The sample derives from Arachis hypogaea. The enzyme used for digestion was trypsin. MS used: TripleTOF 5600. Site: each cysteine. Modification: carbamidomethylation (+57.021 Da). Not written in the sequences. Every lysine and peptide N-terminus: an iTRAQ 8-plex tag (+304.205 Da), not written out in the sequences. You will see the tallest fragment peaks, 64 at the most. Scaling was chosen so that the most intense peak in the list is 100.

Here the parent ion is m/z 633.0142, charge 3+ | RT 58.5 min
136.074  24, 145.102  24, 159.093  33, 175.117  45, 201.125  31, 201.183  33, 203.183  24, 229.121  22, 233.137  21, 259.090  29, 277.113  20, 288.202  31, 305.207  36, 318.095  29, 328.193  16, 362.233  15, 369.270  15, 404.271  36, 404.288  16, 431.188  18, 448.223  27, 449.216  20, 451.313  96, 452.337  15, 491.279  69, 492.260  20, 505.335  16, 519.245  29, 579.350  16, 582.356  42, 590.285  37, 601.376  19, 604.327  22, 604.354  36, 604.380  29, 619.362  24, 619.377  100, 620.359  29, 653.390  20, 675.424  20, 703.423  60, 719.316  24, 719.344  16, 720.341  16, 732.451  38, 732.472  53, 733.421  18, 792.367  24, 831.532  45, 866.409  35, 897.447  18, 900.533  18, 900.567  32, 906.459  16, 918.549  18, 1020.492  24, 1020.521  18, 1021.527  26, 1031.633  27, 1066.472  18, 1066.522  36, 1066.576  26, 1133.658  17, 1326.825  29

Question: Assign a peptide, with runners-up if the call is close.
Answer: VTNLVSLFEAAASDR
Confidence in the match: confident

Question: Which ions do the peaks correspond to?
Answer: 175.12 is y1, 404.29 is b1, 431.19 is y4-NH3, 448.22 is y4, 505.34 is b2, 519.25 is y5, 590.29 is y6, 601.38 is b3-H2O, 619.38 is b3, 719.34 is y7, 732.45 is b4, 831.53 is b5, 866.41 is y8, 900.53 is b6-H2O, 918.55 is b6, 1031.63 is b7, 1066.52 is y10

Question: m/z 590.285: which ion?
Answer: What appears at m/z 590.285 is y6, namely the last 6 residues (AAASDR), charge 1+.

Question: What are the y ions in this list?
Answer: y1, y4, y5, y6, y7, y8 and y10.

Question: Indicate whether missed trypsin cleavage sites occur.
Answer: None.

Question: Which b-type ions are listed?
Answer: b1, b2, b3, b4, b5, b6 and b7.